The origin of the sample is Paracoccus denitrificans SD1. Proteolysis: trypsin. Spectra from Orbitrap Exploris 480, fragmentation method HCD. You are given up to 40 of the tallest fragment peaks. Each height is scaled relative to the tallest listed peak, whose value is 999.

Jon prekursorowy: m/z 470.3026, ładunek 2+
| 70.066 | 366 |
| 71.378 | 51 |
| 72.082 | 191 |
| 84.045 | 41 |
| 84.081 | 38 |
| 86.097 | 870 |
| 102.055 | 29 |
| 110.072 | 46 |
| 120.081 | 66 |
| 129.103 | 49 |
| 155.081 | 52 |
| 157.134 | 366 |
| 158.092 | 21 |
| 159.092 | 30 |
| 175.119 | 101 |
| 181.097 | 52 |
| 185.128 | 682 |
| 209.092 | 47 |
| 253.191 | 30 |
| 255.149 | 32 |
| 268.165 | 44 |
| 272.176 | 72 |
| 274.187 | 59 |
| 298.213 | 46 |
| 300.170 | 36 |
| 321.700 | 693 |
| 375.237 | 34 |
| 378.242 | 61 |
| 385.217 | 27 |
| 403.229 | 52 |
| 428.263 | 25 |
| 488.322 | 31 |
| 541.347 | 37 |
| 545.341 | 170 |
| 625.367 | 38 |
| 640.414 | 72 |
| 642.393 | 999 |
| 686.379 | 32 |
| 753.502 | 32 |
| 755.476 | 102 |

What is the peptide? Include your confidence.
ALLPGLLSR, firm, 99%

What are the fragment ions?
642.393: y6 | 86.097: imm L/I | 321.700: y6^2 | 185.128: b2 | 70.066: imm P | 157.134: a2 | 545.341: y5 | 755.476: y7 | 175.119: y1 | 378.242: y7^2 | 155.081: int(PG) | 298.213: b3 | 268.165: int(LPG) | 625.367: y6-NH3 | 375.237: y3 | 488.322: y4 | 158.092: y1-NH3